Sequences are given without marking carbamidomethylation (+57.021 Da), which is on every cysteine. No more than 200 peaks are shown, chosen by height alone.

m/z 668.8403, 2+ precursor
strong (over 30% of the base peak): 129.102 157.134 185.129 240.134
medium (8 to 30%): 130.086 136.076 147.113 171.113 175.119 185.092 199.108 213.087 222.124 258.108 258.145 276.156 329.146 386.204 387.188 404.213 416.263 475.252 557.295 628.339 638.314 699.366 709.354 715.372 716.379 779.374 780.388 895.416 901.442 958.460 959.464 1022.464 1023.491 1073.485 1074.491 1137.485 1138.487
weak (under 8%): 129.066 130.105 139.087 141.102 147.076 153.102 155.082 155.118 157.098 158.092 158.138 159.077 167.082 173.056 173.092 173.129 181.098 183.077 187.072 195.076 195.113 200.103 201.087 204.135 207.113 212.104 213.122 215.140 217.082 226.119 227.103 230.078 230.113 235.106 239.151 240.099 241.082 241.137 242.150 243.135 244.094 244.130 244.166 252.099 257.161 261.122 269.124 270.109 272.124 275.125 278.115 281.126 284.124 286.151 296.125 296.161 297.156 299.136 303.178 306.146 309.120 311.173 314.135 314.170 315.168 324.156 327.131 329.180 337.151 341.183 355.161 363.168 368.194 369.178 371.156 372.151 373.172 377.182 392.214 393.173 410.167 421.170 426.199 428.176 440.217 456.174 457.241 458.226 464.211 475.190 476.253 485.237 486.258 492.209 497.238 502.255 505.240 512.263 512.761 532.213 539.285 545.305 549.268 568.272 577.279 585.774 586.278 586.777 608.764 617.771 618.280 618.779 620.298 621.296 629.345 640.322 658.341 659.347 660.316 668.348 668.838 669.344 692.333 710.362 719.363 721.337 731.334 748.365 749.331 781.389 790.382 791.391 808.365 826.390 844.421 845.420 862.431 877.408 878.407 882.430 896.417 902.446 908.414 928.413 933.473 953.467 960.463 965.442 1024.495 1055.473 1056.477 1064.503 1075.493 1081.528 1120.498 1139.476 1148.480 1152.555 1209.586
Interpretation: ALEKDAAYAQEK (confidence 0.99)
PTMs: none | Formula: C58H93N15O21 | Calculated monoisotopic mass: 1335.6670 Da | Explained intensity: 51% | Bonds covered: 10 of 11 | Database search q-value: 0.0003 | Taxon: Treponema denticola | Measured neutral mass: 1335.666 Da
Fragment assignments: 129.102 is y1-18, 130.086 is y1-17, 130.105 is y1-18 iso1, 136.076 is imm. Y, 147.113 is y1, 157.134 is a2, 158.138 is a2 iso1, 159.077 is int. DA-28, 185.129 is b2, 187.072 is int. DA, 200.103 is int. AQ, 207.113 is int. AY-28, 215.140 is int. LE-28, 230.113 is int. QE-28, 235.106 is int. AY, 240.099 is int. QE-18, 243.135 is int. LE, 244.130 is int. KD, 258.108 is int. QE, 258.145 is y2-18, 276.156 is y2, 296.161 is b3-18, 306.146 is int. AAY, 314.170 is b3, 315.168 is int. KDA, 329.146 is int. AQE, 341.183 is b7-18^2, 355.161 is int. EKD-18, 363.168 is int. YAQ, 373.172 is int. EKD, 377.182 is int. AAYA, 386.204 is y3-18, 387.188 is y3-17, 404.213 is y3, 421.170 is int. DAAY, 457.241 is y4-18, 458.226 is y4-17, 475.252 is y4, 476.253 is y4 iso1, 486.258 is int. LEKD, 492.209 is int. YAQE, 512.263 is y9^2, 512.761 is y9^2 iso1, 539.285 is b5-18, 557.295 is b5, 568.272 is y10-17^2, 620.298 is y5-18, 621.296 is y5-18 iso1, 638.314 is y5, 668.838 is precursor^2, 669.344 is precursor^2 iso1, 692.333 is y6-17, 699.366 is b7, 709.354 is y6, 710.362 is y6 iso1, 780.388 is y7, 781.389 is y7 iso1, 844.421 is b8-18, 845.420 is b8-18 iso1, 862.431 is b8, 877.408 is y8-18, 878.407 is y8-18 iso1, 895.416 is y8, 896.417 is y8 iso1, 933.473 is b9, 1152.555 is y10

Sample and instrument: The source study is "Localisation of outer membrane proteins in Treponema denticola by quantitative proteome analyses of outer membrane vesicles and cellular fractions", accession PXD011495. Sample source (organism): Treponema denticola ATCC 35405. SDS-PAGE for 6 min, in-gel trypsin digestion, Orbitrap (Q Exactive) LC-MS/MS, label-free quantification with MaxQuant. Sample details: strain: ATCC 35405. Proteins were proteolysed with trypsin. Spectra were acquired by HCD fragmentation; the instrument was Q Exactive.